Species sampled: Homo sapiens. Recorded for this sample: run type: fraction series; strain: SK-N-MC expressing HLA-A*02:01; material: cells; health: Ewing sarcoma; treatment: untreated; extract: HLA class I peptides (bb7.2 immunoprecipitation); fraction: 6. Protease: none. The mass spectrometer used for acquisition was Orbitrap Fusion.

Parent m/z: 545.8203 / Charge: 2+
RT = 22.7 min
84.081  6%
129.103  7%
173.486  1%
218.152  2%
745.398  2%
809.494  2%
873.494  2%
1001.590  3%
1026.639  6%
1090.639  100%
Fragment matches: 218.152 -> y2 +KA, 745.398 -> b6, 873.494 -> b7 +K, 1001.590 -> b8 +K, 84.081 -> K-NH3 immonium
ID: KM(+15.99)QDLLKKA (0.90)
Modifications: oxidation on M2
Chemical formula: C47H87N13O14S
Monoisotopic mass: 1089.6216 Da
Precursor error: +4.1 ppm
Backbone bonds with an ion: 3 of 8
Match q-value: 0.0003
Order not shown by the fragments: K1-L6